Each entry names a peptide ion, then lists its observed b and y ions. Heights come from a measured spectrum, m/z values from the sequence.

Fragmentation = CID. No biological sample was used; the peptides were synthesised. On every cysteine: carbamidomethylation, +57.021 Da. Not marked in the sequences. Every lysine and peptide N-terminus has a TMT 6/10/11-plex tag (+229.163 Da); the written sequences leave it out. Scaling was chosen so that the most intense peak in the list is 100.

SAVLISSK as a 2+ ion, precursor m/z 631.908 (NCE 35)
317.202 [13.0] [b1],
376.276 [23.0] [y1],
388.239 [33.0] [b2],
388.758 [6.0] [y5(2+)],
463.308 [24.0] [y2],
473.810 [4.0] [y7(2+)],
487.308 [64.0] [b3],
550.340 [80.0] [y3],
600.392 [100.0] [b4],
663.424 [61.0] [y4],
713.476 [45.0] [b5],
776.508 [62.0] [y5],
800.508 [15.0] [b6],
875.576 [24.0] [y6],
887.540 [6.0] [b7],
946.613 [19.0] [y7]

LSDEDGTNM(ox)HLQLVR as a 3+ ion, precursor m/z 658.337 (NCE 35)
274.187 [10.5] [y2],
343.254 [5.3] [b1],
383.240 [15.8] [y6(2+)],
387.271 [21.1] [y3],
456.758 [10.5] [y7(2+)],
513.779 [10.5] [y8(2+)],
515.330 [42.1] [y4],
545.313 [36.8] [b3],
564.303 [5.3] [y9(2+)],
592.814 [84.2] [y10(2+)],
628.414 [47.4] [y5],
650.327 [10.5] [y11(2+)],
673.298 [26.3] [b10(2+)],
674.356 [21.1] [b4],
714.849 [21.1] [y12(2+)],
729.840 [21.1] [b11(2+)],
765.473 [36.8] [y6],
789.383 [100.0] [b5],
793.870 [26.3] [b12(2+)],
846.404 [10.5] [b6],
850.412 [26.3] [b13(2+)],
899.946 [31.6] [b14(2+)],
912.508 [5.3] [y7],
947.452 [10.5] [b7],
1061.495 [10.5] [b8]

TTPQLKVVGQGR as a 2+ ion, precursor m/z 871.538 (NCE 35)
331.218 [17.0] [b1],
360.199 [6.0] [y3],
417.220 [19.0] [y4],
432.266 [27.0] [b2],
486.811 [2.0] [y7(2+)],
516.289 [16.0] [y5],
529.318 [2.0] [b3],
543.353 [2.0] [y8(2+)],
564.363 [7.0] [b6(2+)],
607.383 [5.0] [y9(2+)],
613.897 [15.0] [b7(2+)],
615.357 [18.0] [y6],
655.909 [64.0] [y10(2+)],
657.377 [15.0] [b4],
663.431 [27.0] [b8(2+)],
691.942 [14.0] [b9(2+)],
706.433 [37.0] [y11(2+)],
755.971 [19.0] [b10(2+)],
770.461 [18.0] [b5],
784.482 [18.0] [b11(2+)],
972.615 [22.0] [y7],
1085.699 [14.0] [y8],
1127.719 [21.0] [b6],
1213.758 [4.0] [y9],
1226.787 [20.0] [b7],
1310.811 [100.0] [y10],
1325.856 [19.0] [b8],
1382.877 [3.0] [b9],
1411.858 [27.0] [y11],
1510.936 [5.0] [b10],
1567.957 [15.0] [b11]

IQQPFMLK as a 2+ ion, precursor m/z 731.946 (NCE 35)
343.254 [22.0] [b1],
376.276 [21.0] [y1],
432.764 [1.0] [y5(2+)],
471.313 [34.0] [b2],
489.360 [16.0] [y2],
599.371 [57.0] [b3],
620.400 [13.0] [y3],
696.424 [1.0] [b4],
767.469 [7.0] [y4],
843.493 [9.0] [b5],
864.521 [100.0] [y5],
974.533 [19.0] [b6],
992.580 [12.0] [y6],
1087.617 [13.0] [b7],
1120.639 [25.0] [y7]

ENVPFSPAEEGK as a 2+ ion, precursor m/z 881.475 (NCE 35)
359.213 [10.0] [b1],
376.276 [3.0] [y1],
433.297 [13.0] [y2],
473.256 [36.0] [b2],
562.340 [9.0] [y3],
572.324 [47.0] [b3],
595.816 [1.0] [y9(2+)],
669.377 [2.0] [b4],
691.382 [4.0] [y4],
762.419 [1.0] [y5],
816.445 [9.0] [b5],
859.472 [28.0] [y6],
903.477 [11.0] [b6],
946.504 [11.0] [y7],
1071.567 [2.0] [b8],
1093.573 [3.0] [y8],
1190.625 [100.0] [y9],
1200.610 [6.0] [b9],
1289.694 [5.0] [y10],
1329.652 [8.0] [b10],
1386.674 [2.0] [b11],
1403.737 [7.0] [y11]

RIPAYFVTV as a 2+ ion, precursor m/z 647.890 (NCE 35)
219.134 [7.0] [y2],
334.226 [1.0] [b4(2+)],
386.271 [4.0] [b1],
415.758 [9.0] [b5(2+)],
489.292 [61.0] [b6(2+)],
499.355 [3.0] [b2],
538.826 [100.0] [b7(2+)],
589.350 [60.0] [b8(2+)],
667.445 [3.0] [b4],
796.424 [2.0] [y7],
830.509 [9.0] [b5],
977.577 [21.0] [b6],
1076.645 [22.0] [b7],
1177.693 [1.0] [b8]

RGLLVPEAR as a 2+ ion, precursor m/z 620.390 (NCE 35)
175.119 [2.0] [y1],
246.156 [66.0] [y2],
335.234 [2.0] [b4(2+)],
375.199 [2.0] [y3],
384.768 [3.0] [b5(2+)],
386.271 [9.0] [b1],
427.758 [2.0] [y8(2+)],
433.295 [4.0] [b6(2+)],
443.293 [1.0] [b2],
472.251 [9.0] [y4],
497.816 [10.0] [b7(2+)],
533.335 [14.0] [b8(2+)],
556.377 [16.0] [b3],
571.320 [8.0] [y5],
669.461 [9.0] [b4],
684.404 [3.0] [y6],
768.529 [21.0] [b5],
797.488 [3.0] [y7],
854.509 [28.0] [y8],
865.582 [4.0] [b6],
994.625 [100.0] [b7],
1065.662 [17.0] [b8]

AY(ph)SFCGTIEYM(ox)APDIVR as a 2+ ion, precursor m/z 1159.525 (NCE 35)
387.271 [21.0] [y3],
502.298 [2.0] [y4],
544.237 [11.0] [b2],
555.268 [2.0] [y9(2+)],
599.351 [32.0] [y5],
631.269 [7.0] [b3],
662.334 [2.0] [y11(2+)],
670.388 [29.0] [y6],
690.845 [2.0] [y12(2+)],
770.860 [2.0] [y13(2+)],
778.337 [14.0] [b4],
817.424 [11.0] [y7],
844.395 [3.0] [y14(2+)],
887.911 [2.0] [y15(2+)],
938.368 [20.0] [b5],
980.487 [36.0] [y8],
995.390 [9.0] [b6],
1009.425 [5.0] [y16(2+)],
1096.437 [10.0] [b7],
1109.530 [100.0] [y9],
1209.521 [6.0] [b8],
1222.614 [10.0] [y10],
1323.661 [4.0] [y11],
1338.564 [41.0] [b9],
1380.683 [14.0] [y12],
1501.627 [18.0] [b10],
1540.713 [12.0] [y13],
1648.663 [13.0] [b11],
1687.782 [7.0] [y14],
1719.700 [12.0] [b12],
1774.814 [10.0] [y15],
1816.752 [1.0] [b13],
1931.779 [10.0] [b14]

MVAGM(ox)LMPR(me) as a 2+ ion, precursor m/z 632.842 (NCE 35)
189.135 [15.0] [y1],
286.187 [28.0] [y2],
339.177 [3.0] [y5(2+)],
361.211 [66.0] [b1],
403.207 [5.0] [y7(2+)],
417.228 [21.0] [y3],
452.741 [4.0] [y8(2+)],
460.279 [62.0] [b2],
530.312 [19.0] [y4],
531.316 [48.0] [b3],
588.338 [30.0] [b4],
677.347 [5.0] [y5],
734.369 [37.0] [y6],
735.373 [35.0] [b5],
805.406 [57.0] [y7],
848.457 [42.0] [b6],
904.474 [61.0] [y8],
979.498 [100.0] [b7],
1076.550 [24.0] [b8]

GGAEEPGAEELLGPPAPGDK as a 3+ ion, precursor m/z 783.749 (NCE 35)
323.192 [9.0] [y4(2+)],
376.276 [6.0] [y1],
407.237 [2.0] [y6(2+)],
455.763 [100.0] [y7(2+)],
484.274 [32.0] [y8(2+)],
491.303 [1.0] [y2],
540.816 [5.0] [y9(2+)],
544.293 [2.0] [b4],
548.324 [4.0] [y3],
597.358 [4.0] [y10(2+)],
645.377 [41.0] [y4],
661.880 [1.0] [y11(2+)],
673.335 [20.0] [b5],
716.414 [5.0] [y5],
726.401 [2.0] [y12(2+)],
761.919 [3.0] [y13(2+)],
813.467 [9.0] [y6],
838.956 [2.0] [y15(2+)],
898.447 [4.0] [b8],
910.520 [57.0] [y7],
967.541 [36.0] [y8],
1027.489 [3.0] [b9],
1080.625 [3.0] [y9],
1156.532 [8.0] [b10],
1269.616 [4.0] [b11],
1382.700 [12.0] [b12],
1439.722 [39.0] [b13]